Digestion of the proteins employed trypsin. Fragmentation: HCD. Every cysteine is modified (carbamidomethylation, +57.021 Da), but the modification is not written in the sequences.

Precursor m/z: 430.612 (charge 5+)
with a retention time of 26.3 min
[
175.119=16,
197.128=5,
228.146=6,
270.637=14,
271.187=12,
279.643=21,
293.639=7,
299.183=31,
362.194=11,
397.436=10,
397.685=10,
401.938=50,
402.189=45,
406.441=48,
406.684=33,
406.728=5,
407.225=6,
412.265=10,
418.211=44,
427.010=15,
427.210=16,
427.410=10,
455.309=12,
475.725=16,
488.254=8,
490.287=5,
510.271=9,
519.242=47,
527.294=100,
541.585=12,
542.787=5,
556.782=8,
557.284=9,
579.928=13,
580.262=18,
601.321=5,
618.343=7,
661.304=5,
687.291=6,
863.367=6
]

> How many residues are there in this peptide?
Residue count: 17.

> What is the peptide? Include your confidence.
RAALDERYHSDFNRQDR (prob. 98%)

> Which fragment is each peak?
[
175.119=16 y1,
197.128=5 unknown,
228.146=6 b2,
270.637=14 unknown,
271.187=12 a3,
279.643=21 unknown,
293.639=7 unknown,
299.183=31 b3,
362.194=11 unknown,
397.436=10 unknown,
397.685=10 unknown,
401.938=50 unknown,
402.189=45 unknown,
406.441=48 unknown,
406.684=33 unknown,
406.728=5 unknown,
407.225=6 unknown,
412.265=10 b4,
418.211=44 unknown,
427.010=15 p-H2O 5+,
427.210=16 p-NH3 5+,
427.410=10 p-NH3 5+ iso1,
455.309=12 unknown,
475.725=16 y7 2+,
488.254=8 b8 2+,
490.287=5 unknown,
510.271=9 b5-NH3,
519.242=47 y8 2+,
527.294=100 b5,
541.585=12 y12 3+,
542.787=5 unknown,
556.782=8 b9 2+,
557.284=9 y4-NH3,
579.928=13 y13 3+,
580.262=18 y13 3+ iso1,
601.321=5 unknown,
618.343=7 unknown,
661.304=5 unknown,
687.291=6 unknown,
863.367=6 unknown
]

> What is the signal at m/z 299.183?
Identity of m/z 299.183: b3 - the first 3 residues (RAA), charge 1+.